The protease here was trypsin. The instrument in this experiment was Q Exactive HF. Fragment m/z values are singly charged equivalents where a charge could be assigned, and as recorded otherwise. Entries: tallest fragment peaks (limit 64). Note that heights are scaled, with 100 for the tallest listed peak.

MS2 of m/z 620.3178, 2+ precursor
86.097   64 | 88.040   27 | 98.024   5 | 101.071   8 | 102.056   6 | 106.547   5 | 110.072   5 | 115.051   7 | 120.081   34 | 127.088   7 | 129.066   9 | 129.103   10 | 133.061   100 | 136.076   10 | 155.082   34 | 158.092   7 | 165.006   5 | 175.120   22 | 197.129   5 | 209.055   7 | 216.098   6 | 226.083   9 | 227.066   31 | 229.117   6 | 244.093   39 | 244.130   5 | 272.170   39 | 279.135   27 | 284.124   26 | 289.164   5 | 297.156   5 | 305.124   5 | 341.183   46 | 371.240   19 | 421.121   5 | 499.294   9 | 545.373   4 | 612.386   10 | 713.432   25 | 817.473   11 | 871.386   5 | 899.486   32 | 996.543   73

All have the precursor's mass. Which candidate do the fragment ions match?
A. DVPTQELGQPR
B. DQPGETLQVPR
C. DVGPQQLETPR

B, namely DQPGETLQVPR. b and y ions matched to peaks: 2 for A, 9 for B and 2 for C.

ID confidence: high
Marked peaks:
86.097  immonium L/I
88.040  a1
101.071  immonium Q
102.056  immonium E
127.088  int(PG-CO)
155.082  int(PG)
158.092  y1-NH3
175.120  y1
197.129  int(VP)
216.098  a2
226.083  b2-H2O
227.066  b2-NH3
244.093  b2
272.170  y2
284.124  int(PGE)
371.240  y3
499.294  y4
612.386  y5
713.432  y6
899.486  y8
996.543  y9